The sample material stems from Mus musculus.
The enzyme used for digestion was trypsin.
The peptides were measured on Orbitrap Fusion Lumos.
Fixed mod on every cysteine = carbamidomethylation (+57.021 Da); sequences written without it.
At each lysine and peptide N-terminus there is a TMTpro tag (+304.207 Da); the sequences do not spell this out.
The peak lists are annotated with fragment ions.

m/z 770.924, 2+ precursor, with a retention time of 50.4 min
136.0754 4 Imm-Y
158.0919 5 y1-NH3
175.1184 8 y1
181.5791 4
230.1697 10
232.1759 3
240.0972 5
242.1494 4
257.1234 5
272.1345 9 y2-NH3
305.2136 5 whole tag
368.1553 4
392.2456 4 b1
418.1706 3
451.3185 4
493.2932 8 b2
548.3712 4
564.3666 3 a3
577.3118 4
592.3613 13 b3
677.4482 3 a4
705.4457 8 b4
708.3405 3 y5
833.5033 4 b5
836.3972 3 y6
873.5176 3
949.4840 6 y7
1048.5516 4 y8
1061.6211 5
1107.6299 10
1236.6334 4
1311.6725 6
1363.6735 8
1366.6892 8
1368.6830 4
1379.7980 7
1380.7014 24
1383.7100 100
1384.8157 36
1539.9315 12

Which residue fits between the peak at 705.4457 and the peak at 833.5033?
The match is glutamine (Q): gap 128.0576, residue mass 128.0586.

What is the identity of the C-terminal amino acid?
Arginine, written R.

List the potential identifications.
STVLQQQYNR 99%

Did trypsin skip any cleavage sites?
None.

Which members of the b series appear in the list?
b1, b2, b3, b4 and b5.

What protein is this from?
Talin-1 (Tln1, P26039), residues 429 to 438.

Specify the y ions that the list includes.
y1, y5, y6, y7 and y8.